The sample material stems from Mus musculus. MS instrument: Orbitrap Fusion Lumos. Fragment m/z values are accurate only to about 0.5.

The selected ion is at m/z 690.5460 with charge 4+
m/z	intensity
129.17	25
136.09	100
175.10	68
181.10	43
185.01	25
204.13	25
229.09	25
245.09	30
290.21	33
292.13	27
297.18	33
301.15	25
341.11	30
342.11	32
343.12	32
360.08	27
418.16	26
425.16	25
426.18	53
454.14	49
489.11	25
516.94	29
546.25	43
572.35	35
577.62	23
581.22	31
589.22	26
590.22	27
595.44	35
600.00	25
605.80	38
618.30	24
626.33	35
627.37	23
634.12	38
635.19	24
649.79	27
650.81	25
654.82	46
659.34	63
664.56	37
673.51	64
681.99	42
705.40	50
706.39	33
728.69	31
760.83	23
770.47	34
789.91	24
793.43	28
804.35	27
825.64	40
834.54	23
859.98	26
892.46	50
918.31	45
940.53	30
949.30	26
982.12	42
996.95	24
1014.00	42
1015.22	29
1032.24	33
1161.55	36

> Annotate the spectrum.
175.10  y1 +R
290.21  y2 +D
418.16  y3 +K
546.25  y4 +K
804.35  y6 +EE
918.31  y7 +N
1032.24  y8 +N
516.94  y8^2
1161.55  y9 +E
581.22  y9^2
654.82  y10^2 +M(+15.99)
705.40  y11^2 +T
834.54  y13^2 +EE
1014.00  y16^2 +EDD
292.13  b2 +YQ
634.12  b6
760.83  y12-H2O^2
940.53  y15-H2O^2
949.30  y15^2 or a9
136.09  imm(Y)

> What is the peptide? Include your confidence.
1. YQGDGIVEDDEETM(+15.99)ENNEEKKDR, 99%

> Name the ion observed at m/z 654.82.
The peak at m/z 654.82 belongs to y10^2, i.e. the last 10 residues (MENNEEKKDR), charge 2+.

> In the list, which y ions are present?
y1, y2, y3, y4, y6, y7, y8, y9, y10, y11, y13 and y16.